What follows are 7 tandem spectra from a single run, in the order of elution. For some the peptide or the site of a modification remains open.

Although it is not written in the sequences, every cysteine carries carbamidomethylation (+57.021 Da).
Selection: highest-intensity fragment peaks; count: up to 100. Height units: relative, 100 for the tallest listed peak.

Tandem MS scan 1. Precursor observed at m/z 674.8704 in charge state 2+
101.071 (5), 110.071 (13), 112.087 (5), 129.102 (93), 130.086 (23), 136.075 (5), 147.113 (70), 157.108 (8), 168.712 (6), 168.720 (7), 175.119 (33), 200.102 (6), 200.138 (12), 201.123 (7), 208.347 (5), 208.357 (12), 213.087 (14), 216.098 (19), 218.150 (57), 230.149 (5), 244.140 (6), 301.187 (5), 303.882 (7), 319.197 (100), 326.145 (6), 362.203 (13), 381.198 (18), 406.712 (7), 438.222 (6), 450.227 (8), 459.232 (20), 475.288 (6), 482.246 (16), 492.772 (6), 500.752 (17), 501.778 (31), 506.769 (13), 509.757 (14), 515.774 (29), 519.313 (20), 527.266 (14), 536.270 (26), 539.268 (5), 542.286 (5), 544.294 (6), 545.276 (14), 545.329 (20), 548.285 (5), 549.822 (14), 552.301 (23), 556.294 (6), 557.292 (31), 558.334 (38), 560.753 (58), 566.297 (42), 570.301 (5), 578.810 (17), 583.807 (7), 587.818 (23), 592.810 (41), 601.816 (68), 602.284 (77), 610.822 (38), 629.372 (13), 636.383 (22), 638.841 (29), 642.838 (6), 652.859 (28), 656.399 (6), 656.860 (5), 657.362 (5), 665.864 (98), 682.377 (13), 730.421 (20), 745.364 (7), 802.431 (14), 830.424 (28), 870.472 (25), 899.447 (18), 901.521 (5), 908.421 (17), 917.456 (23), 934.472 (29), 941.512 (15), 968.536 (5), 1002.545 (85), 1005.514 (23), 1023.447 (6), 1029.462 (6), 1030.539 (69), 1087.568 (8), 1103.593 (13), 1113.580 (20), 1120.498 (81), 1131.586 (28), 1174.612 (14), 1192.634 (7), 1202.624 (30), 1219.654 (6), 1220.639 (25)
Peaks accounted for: y(1)+ = 147.113 | y(2)+ = 218.150 | y(3)+ = 319.197 | y(5)+ = 519.313 | y(6)+ = 682.377 | y(9)+ = 968.536 | y(11)+ = 1192.634 | b(2)+ = 244.140 | b(3)+ = 381.198 | b(4)+ = 482.246 | b(5)+ = 539.268 | b(7)+ = 830.424 | b(8)+ = 917.456 | b(8)++ = 459.232 | b(9)+ = 1030.539 | b(9)++ = 515.774 | b(10)+ = 1131.586 | b(10)++ = 566.297 | b(11)+ = 1202.624 | b(11)++ = 601.816 | y(1)-H2O+ = 129.102 | y(1)-NH3+ = 130.086 | y(2)-H2O+ = 200.138 | y(2)-NH3+ = 201.123 | y(3)-H2O+ = 301.187 | y(10)-H2O++ = 544.294 | y(11)-H2O+ = 1174.612 | y(11)-H2O++ = 587.818 | b(7)-H2O++ = 406.712 | b(8)-H2O+ = 899.447 | b(8)-H2O++ = 450.227 | b(9)-H2O++ = 506.769 | b(10)-H2O+ = 1113.580 | b(10)-H2O++ = 557.292 | b(11)-H2O++ = 592.810 | a(7)+ = 802.431 | a(9)+ = 1002.545 | a(10)+ = 1103.593 | precursor-H2O++ = 665.864 | SHT internal = 326.145 | H immonium = 110.071 | R-NH3 immonium = 112.087 | Y immonium = 136.075
Top hit: RSHTGKYSITAK (high)
Error: +0.3 ppm
Protein match: Titin (TTN, Q8WZ42)
Position in protein: 16810-16821
Species: Homo sapiens
Order taken from the database: none

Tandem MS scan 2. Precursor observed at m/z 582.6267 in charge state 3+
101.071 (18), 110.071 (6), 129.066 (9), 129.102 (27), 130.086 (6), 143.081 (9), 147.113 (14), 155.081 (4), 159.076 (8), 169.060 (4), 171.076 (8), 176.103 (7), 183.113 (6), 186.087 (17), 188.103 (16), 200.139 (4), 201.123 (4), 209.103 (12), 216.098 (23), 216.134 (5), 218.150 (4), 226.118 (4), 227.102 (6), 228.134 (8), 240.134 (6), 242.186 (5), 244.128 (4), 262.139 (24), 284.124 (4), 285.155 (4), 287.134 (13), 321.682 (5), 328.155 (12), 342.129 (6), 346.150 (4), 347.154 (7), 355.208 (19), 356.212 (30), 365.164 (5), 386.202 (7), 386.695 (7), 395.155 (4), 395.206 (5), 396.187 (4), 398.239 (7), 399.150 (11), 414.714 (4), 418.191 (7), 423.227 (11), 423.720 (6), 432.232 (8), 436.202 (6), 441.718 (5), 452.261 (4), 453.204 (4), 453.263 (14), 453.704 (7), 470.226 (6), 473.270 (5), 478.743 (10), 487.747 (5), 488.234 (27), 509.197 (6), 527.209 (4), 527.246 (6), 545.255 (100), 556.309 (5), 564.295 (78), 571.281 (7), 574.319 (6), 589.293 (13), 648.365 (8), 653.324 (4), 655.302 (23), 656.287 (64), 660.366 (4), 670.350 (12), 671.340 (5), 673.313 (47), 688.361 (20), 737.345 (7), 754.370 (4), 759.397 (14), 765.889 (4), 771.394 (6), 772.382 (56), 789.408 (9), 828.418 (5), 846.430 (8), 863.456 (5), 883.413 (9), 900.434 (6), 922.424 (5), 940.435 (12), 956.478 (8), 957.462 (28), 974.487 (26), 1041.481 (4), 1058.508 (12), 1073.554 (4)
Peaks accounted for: y(1)+ = 147.113 | y(2)+ = 262.139 | y(4)+ = 488.234 | y(5)+ = 545.255 | y(6)+ = 673.313 | y(7)+ = 772.382 | y(7)++ = 386.695 | y(8)+ = 900.434 | y(9)+ = 957.462 | y(10)+ = 1058.508 | y(15)++ = 765.889 | b(2)+ = 216.098 | b(6)+ = 589.293 | b(7)+ = 688.361 | b(8)+ = 789.408 | b(8)++ = 395.206 | b(9)+ = 846.430 | b(9)++ = 423.720 | b(10)+ = 974.487 | b(10)++ = 487.747 | b(11)+ = 1073.554 | y(1)-H2O+ = 129.102 | y(1)-NH3+ = 130.086 | y(2)-H2O+ = 244.128 | y(4)-H2O+ = 470.226 | y(5)-H2O+ = 527.246 | y(6)-H2O+ = 655.302 | y(6)-NH3+ = 656.287 | y(6)-H2O++ = 328.155 | y(7)-H2O+ = 754.370 | y(8)-NH3+ = 883.413 | y(8)-H2O++ = 441.718 | y(9)-NH3+ = 940.435 | y(10)-NH3+ = 1041.481 | b(6)-H2O+ = 571.281 | b(7)-H2O+ = 670.350 | b(7)-NH3+ = 671.340 | b(8)-H2O+ = 771.394 | b(8)-H2O++ = 386.202 | b(9)-H2O+ = 828.418 | b(9)-H2O++ = 414.714 | b(10)-H2O+ = 956.478 | b(10)-H2O++ = 478.743 | a(2)+ = 188.103 | a(7)+ = 660.366 | GP internal = 155.081 | GT internal = 159.076 | TV-H2O internal = 183.113 | GQ internal = 186.087 | QV-CO internal = 200.139 | TV internal = 201.123 | SK internal = 216.134 | PE internal = 227.102 | QV internal = 228.134 | GPE internal = 284.124 | GQV internal = 285.155 | TGQ internal = 287.134 | PED internal = 342.129 | GPED internal = 399.150 | Q immonium = 101.071
Top hit: NTSKGTVTGQVQGPEDK (high)
Error: -0.5 ppm
Protein match: Acylphosphatase-2 (ACYP2, P14621)
Position in protein: 42-58
Species: Homo sapiens
Order taken from the database: N1-T2, S3-T6, P14-E15

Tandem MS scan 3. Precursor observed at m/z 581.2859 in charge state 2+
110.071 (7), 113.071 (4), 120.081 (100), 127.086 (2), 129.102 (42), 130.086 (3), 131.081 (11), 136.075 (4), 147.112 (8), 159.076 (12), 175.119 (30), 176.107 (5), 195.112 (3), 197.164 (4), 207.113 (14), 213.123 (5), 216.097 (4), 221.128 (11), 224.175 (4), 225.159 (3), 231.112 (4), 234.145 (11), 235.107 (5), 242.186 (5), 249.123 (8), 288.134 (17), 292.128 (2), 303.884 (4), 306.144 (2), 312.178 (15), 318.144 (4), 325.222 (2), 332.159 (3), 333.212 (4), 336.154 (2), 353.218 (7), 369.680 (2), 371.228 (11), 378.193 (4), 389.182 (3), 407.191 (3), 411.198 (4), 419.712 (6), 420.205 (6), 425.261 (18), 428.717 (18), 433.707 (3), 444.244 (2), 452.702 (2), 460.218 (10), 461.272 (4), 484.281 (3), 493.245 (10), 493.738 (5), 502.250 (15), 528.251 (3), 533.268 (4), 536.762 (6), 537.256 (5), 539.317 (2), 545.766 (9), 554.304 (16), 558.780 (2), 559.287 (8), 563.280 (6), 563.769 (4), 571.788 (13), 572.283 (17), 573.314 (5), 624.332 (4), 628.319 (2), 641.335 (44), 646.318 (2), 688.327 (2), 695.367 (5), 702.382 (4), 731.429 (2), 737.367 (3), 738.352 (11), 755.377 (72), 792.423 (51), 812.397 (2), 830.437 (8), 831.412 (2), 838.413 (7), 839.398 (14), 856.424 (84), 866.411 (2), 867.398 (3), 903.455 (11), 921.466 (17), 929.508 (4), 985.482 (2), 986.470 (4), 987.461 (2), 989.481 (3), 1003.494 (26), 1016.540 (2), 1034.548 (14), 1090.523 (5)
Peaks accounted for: y(1)+ = 175.119 | y(2)+ = 312.178 | y(3)+ = 425.261 | y(4)+ = 554.304 | y(5)+ = 641.335 | y(6)+ = 755.377 | y(6)++ = 378.193 | y(7)+ = 856.424 | y(7)++ = 428.717 | y(8)+ = 1003.494 | y(8)++ = 502.250 | y(9)+ = 1090.523 | y(9)++ = 545.766 | b(2)+ = 159.076 | b(3)+ = 306.144 | b(4)+ = 407.191 | y(6)-H2O+ = 737.367 | y(6)-NH3+ = 738.352 | y(6)-NH3++ = 369.680 | y(7)-H2O+ = 838.413 | y(7)-NH3+ = 839.398 | y(7)-H2O++ = 419.712 | y(7)-NH3++ = 420.205 | y(8)-H2O+ = 985.482 | y(8)-NH3+ = 986.470 | y(8)-H2O++ = 493.245 | y(8)-NH3++ = 493.738 | y(9)-H2O++ = 536.762 | y(9)-NH3++ = 537.256 | b(3)-H2O+ = 288.134 | b(4)-H2O+ = 389.182 | a(2)+ = 131.081 | precursor-H2O++ = 572.283 | SF-CO internal = 207.113 | TN internal = 216.097 | FT-CO internal = 221.128 | FT-H2O internal = 231.112 | SF internal = 235.107 | FT internal = 249.123 | SFT-H2O internal = 318.144 | SFT internal = 336.154 | H immonium = 110.071 | F immonium = 120.081
Top hit: ASFTNSELHR (high)
Error: -0.2 ppm
Protein match: Tyrosine-protein phosphatase non-receptor type 23 (PTPN23, Q9H3S7)
Position in protein: 508-517
Species: Homo sapiens
Order taken from the database: none

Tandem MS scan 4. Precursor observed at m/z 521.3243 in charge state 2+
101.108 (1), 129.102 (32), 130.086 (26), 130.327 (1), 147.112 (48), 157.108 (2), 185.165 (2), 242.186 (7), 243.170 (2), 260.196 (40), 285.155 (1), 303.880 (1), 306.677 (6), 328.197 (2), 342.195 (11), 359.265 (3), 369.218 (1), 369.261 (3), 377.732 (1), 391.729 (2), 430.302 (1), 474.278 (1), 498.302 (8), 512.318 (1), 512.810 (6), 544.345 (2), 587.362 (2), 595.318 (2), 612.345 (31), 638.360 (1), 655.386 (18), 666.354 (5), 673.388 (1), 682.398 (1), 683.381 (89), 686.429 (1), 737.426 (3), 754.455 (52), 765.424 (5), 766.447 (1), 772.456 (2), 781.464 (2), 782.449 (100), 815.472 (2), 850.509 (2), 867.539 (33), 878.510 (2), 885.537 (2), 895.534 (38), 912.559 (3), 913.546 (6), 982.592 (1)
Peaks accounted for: y(1)+ = 147.112 | y(2)+ = 260.196 | y(3)+ = 359.265 | y(4)+ = 430.302 | y(5)+ = 544.345 | y(6)+ = 673.388 | y(7)+ = 772.456 | y(8)+ = 885.537 | b(3)+ = 369.261 | b(4)+ = 498.302 | b(5)+ = 612.345 | b(5)++ = 306.677 | b(6)+ = 683.381 | b(6)++ = 342.195 | b(7)+ = 782.449 | b(7)++ = 391.729 | b(8)+ = 895.534 | y(1)-H2O+ = 129.102 | y(1)-NH3+ = 130.086 | y(2)-H2O+ = 242.186 | y(2)-NH3+ = 243.170 | b(5)-NH3+ = 595.318 | b(6)-NH3+ = 666.354 | b(7)-NH3+ = 765.424 | b(8)-NH3+ = 878.510 | a(6)+ = 655.386 | a(7)+ = 754.455 | a(8)+ = 867.539 | precursor-H2O++ = 512.318 | precursor-NH3++ = 512.810 | NAV internal = 285.155 | K immonium = 101.108
Top hit: RLVENAVLK (high)
Error: -0.2 ppm
Protein match: A-kinase anchor protein 7 isoforms alpha and beta (AKAP7, O43687)
Position in protein: 58-66
Species: Homo sapiens
Order taken from the database: none

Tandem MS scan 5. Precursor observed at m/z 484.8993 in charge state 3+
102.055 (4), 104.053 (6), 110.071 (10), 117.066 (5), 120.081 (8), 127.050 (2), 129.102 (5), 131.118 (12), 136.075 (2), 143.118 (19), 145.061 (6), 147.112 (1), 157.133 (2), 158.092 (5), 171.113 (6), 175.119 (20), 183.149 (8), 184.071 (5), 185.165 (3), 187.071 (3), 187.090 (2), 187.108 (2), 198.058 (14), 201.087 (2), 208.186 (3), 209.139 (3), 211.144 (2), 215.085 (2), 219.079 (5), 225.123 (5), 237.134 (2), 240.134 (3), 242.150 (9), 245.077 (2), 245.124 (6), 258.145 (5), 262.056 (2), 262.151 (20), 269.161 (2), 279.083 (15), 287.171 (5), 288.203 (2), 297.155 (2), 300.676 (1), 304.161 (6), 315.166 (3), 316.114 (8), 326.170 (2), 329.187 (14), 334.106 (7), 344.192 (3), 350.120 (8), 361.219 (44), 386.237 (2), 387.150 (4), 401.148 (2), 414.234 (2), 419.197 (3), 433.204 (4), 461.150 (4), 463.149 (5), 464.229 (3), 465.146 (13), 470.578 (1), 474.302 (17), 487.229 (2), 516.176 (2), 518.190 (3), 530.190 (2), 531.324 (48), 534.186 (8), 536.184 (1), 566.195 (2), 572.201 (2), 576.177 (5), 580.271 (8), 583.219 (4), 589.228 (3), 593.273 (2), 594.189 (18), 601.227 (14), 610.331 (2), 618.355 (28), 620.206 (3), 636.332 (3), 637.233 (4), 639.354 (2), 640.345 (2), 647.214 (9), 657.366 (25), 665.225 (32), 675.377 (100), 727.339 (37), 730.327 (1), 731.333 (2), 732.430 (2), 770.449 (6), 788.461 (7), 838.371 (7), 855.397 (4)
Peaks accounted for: y(1)+ = 175.119 | y(2)+ = 262.151 | y(3)+ = 361.219 | y(4)+ = 474.302 | y(5)+ = 531.324 | y(6)+ = 618.355 | y(7)+ = 675.377 | y(8)+ = 788.461 | b(2)+ = 279.083 | b(3)+ = 350.120 | b(4)+ = 465.146 | b(5)+ = 594.189 | b(6)+ = 665.225 | y(1)-NH3+ = 158.092 | y(2)-NH3+ = 245.124 | y(3)-NH3+ = 344.192 | y(6)-H2O++ = 300.676 | y(7)-H2O+ = 657.366 | y(7)-H2O++ = 329.187 | y(8)-H2O+ = 770.449 | b(2)-CH4SO+ = 215.085 | b(4)-CH4SO+ = 401.148 | b(5)-CH4SO+ = 530.190 | b(5)-H2O+ = 576.177 | b(6)-CH4SO+ = 601.227 | b(6)-H2O+ = 647.214 | a(5)+ = 566.195 | a(6)+ = 637.233 | GS-CO internal = 117.066 | GS-H2O internal = 127.050 | LG-CO internal = 143.118 | GS internal = 145.061 | LG internal = 171.113 | AD internal = 187.071 | VS internal = 187.108 | EA internal = 201.087 | LGS-H2O internal = 240.134 | ALG internal = 242.150 | DE internal = 245.077 | LGS internal = 258.145 | LGSG internal = 315.166 | ADE internal = 316.114 | ADEA internal = 387.150 | E immonium = 102.055 | M immonium = 104.053
Top hit: M(+15.99)MADEALGSGLVSR (low) or MM(+15.99)ADEALGSGLVSR (low)
Positional isomers that this scan does not fully resolve.
Protein match: Delta(3,5)-Delta(2,4)-dienoyl-CoA isomerase, mitochondrial (ECH1, Q13011)
Position in protein: 232-245
Species: Homo sapiens

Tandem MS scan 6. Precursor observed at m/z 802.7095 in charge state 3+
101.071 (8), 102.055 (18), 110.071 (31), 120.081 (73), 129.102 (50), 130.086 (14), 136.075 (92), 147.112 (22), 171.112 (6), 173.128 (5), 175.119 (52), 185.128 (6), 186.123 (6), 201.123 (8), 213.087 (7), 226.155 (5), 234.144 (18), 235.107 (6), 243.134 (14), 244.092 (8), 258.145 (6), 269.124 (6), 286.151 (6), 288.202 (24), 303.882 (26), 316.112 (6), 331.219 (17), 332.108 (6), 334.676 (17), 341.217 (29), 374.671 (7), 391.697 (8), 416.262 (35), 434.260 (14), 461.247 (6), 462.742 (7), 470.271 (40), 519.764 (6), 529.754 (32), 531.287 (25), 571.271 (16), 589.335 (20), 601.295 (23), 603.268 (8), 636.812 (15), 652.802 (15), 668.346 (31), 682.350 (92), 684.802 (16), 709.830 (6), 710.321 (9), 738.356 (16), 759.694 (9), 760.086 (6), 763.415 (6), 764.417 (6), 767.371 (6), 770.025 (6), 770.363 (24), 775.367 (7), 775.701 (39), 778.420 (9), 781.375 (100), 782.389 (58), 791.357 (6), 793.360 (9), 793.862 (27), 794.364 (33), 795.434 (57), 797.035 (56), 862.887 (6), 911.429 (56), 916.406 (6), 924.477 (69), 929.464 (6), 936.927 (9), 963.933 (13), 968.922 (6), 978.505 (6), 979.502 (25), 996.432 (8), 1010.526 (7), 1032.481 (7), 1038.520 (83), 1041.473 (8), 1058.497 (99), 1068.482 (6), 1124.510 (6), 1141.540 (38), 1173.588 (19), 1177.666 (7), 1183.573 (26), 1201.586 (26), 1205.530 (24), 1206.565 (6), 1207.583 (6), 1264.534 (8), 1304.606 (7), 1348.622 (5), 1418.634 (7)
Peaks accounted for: y(1)+ = 175.119 | y(2)+ = 288.202 | y(3)+ = 416.262 | y(4)+ = 531.287 | y(5)+ = 668.346 | y(5)++ = 334.676 | y(6)+ = 782.389 | y(6)++ = 391.697 | y(7)+ = 911.429 | y(8)+ = 1058.497 | y(8)++ = 529.754 | y(9)+ = 1205.530 | y(9)++ = 603.268 | y(10)++ = 684.802 | y(13)++ = 862.887 | y(15)++ = 968.922 | y(18)+++ = 759.694 | b(2)+ = 286.151 | b(4)+ = 470.271 | b(6)+ = 682.350 | b(7)+ = 795.434 | b(8)+ = 924.477 | b(8)++ = 462.742 | b(9)+ = 1038.520 | b(9)++ = 519.764 | b(10)+ = 1201.586 | b(10)++ = 601.295 | b(11)+ = 1348.622 | y(8)-NH3+ = 1041.473 | y(9)-CH4SO+ = 1141.540 | y(9)-CH4SO++ = 571.271 | y(10)-CH4SO+ = 1304.606 | y(10)-CH4SO++ = 652.802 | y(11)-CH4SO+ = 1418.634 | y(15)-CH4SO++ = 936.927 | b(2)-NH3+ = 269.124 | b(10)-H2O+ = 1183.573 | a(1)+ = 102.055 | a(9)+ = 1010.526 | a(10)+ = 1173.588 | precursor-CH4SO+++ = 781.375 | precursor-NH3+++ = 797.035 | AL internal = 185.128 | PD internal = 213.087 | IE internal = 243.134 | EN internal = 244.092 | Q immonium = 101.071 | H immonium = 110.071 | F immonium = 120.081 | Y immonium = 136.075
Top hit: ERALPDIENYM(+15.99)FENHDQLR (high)
Error: -0.1 ppm
Protein match: Protein unc-45 homolog B (UNC45B, Q8IWX7)
Position in protein: 760-778
Species: Homo sapiens
Order taken from the database: A3-L4, P5-D6

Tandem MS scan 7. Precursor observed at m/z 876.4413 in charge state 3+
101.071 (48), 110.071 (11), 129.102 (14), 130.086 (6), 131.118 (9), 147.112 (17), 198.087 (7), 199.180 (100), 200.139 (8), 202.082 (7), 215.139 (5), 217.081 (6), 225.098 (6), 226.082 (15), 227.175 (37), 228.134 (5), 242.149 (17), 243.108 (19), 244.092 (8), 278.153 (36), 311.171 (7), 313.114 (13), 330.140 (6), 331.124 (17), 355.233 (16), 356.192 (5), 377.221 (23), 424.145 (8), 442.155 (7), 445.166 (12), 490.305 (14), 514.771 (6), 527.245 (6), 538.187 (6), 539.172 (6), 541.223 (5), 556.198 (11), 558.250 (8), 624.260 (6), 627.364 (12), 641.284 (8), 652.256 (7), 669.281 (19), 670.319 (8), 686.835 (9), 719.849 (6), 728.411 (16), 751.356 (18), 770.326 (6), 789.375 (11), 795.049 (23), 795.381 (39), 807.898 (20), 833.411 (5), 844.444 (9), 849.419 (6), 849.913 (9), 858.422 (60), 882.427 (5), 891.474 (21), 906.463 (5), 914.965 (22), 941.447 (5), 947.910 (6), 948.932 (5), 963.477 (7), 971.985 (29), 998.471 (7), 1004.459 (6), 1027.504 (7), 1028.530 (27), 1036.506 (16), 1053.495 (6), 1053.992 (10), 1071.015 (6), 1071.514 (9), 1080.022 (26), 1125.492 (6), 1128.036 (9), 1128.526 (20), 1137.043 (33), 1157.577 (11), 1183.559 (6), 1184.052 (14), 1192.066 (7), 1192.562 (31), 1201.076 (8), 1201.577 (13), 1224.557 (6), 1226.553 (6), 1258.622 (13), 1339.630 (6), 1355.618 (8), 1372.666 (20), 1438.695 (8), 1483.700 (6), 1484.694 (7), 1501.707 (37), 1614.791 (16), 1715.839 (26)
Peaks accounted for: y(1)+ = 147.112 | y(2)+ = 278.153 | y(3)+ = 377.221 | y(4)+ = 490.305 | y(5)+ = 627.364 | y(6)+ = 728.411 | y(7)+ = 891.474 | y(8)+ = 1028.530 | y(8)++ = 514.771 | y(9)+ = 1157.577 | y(10)+ = 1258.622 | y(11)+ = 1372.666 | y(11)++ = 686.835 | y(12)+ = 1501.707 | y(12)++ = 751.356 | y(13)+ = 1614.791 | y(13)++ = 807.898 | y(14)+ = 1715.839 | y(14)++ = 858.422 | y(15)++ = 914.965 | y(16)++ = 971.985 | y(17)++ = 1036.506 | y(18)++ = 1080.022 | y(19)++ = 1137.043 | y(20)++ = 1201.076 | b(2)+ = 227.175 | b(3)+ = 355.233 | y(1)-H2O+ = 129.102 | y(1)-NH3+ = 130.086 | y(6)-NH3++ = 356.192 | y(12)-H2O+ = 1483.700 | y(14)-H2O++ = 849.419 | y(14)-NH3++ = 849.913 | y(16)-NH3++ = 963.477 | y(17)-H2O++ = 1027.504 | y(18)-H2O++ = 1071.015 | y(18)-NH3++ = 1071.514 | y(19)-H2O++ = 1128.036 | y(19)-NH3++ = 1128.526 | y(20)-H2O++ = 1192.066 | y(20)-NH3++ = 1192.562 | b(16)-H2O++ = 941.447 | a(2)+ = 199.180 | NI-CO internal = 200.139 | NS internal = 202.082 | IT internal = 215.139 | SE internal = 217.081 | EN-H2O internal = 226.082 | NI internal = 228.134 | LQ internal = 242.149 | QN internal = 243.108 | EN internal = 244.092 | NSE-H2O internal = 313.114 | QNS internal = 330.140 | NSE internal = 331.124 | NSEN internal = 445.166 | Q immonium = 101.071 | H immonium = 110.071 | y(20)++ 13C = 1201.577 | y(12)-H2O+ 13C = 1484.694
Top hit: LLQNSENITIENTEHYTHLVMK (high)
Error: -1.5 ppm
Protein match: Titin (TTN, Q8WZ42)
Position in protein: 31595-31616
Species: Homo sapiens
Order taken from the database: none

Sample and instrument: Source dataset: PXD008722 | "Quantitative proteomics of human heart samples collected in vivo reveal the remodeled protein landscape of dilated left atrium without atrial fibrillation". The sample comes from Homo sapiens. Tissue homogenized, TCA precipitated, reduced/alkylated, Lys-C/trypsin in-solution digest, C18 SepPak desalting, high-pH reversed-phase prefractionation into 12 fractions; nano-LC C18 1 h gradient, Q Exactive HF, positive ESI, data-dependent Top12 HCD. The sample: material: right atrium biopsy; clinical group: mitral valve regurgitation; fraction: 11. Enzymatic digestion was performed using trypsin. Precursor fragmentation: HCD.